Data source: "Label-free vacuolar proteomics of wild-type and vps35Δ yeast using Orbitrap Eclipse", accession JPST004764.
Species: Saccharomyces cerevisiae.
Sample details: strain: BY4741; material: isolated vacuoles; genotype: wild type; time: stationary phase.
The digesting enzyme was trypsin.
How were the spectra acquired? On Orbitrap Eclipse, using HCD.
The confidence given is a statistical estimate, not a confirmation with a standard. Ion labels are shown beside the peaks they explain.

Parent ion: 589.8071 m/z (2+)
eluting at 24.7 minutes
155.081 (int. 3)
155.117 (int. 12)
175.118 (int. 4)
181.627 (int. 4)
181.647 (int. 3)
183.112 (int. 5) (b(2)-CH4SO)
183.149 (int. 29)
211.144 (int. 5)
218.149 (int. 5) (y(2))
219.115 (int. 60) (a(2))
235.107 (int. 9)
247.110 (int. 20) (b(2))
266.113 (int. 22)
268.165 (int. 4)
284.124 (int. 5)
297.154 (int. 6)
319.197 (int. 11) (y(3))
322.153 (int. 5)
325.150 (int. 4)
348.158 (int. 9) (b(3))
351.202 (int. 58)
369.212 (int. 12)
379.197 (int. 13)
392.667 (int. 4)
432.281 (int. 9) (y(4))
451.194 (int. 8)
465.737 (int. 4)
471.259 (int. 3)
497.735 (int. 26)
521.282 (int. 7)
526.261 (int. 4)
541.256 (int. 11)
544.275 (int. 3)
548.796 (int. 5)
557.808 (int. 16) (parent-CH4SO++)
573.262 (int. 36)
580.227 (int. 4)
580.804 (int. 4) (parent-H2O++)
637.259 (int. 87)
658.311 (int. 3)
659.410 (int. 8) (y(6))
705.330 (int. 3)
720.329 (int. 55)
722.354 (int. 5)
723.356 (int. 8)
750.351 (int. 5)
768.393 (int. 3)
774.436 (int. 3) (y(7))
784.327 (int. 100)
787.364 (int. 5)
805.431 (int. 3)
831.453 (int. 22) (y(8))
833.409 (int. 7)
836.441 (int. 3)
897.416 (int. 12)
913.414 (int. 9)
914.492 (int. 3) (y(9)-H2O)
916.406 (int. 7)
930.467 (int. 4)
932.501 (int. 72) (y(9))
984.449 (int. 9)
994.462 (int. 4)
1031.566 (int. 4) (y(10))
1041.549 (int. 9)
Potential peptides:
1. M(+15.99)VTGDNILTAK - 0.99
Modifications: oxidation on M1 | Formula: C49H87N13O18S | Measured neutral mass: 1177.600 Da | Residues whose order the peaks leave open: N6-I7, A10-K11